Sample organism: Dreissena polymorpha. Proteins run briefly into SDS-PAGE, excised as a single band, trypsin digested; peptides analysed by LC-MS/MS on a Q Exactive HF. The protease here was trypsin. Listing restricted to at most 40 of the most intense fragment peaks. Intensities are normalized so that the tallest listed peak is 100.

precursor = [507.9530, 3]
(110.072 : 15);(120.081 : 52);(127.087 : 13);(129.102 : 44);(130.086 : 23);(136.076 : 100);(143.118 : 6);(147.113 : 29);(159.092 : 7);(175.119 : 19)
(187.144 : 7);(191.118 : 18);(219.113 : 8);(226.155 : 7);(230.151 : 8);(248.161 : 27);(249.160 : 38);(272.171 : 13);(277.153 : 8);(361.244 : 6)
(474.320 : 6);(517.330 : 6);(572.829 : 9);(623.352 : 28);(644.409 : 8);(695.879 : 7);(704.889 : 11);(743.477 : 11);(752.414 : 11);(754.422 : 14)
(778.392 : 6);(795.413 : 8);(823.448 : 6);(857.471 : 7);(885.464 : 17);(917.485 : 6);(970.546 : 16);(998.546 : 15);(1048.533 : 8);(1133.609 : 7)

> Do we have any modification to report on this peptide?
No, none.

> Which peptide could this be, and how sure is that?
IYTATRPNLMLTK 99%

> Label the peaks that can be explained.
147.113: y1+
248.161: y2+
361.244: y3+
572.829: y10++
623.352: y11++
704.889: y12++
277.153: b2+
917.485: b8+
129.102: y1-H2O+
130.086: y1-NH3+
230.151: y2-H2O+
695.879: y12-H2O++
249.160: a2+
136.076: imm Y

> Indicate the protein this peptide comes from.
Succinate--CoA ligase [ADP/GDP-forming] subunit alpha, mitochondrial (DPMN_165369, A0A9D4IWB7), residues 21 to 33.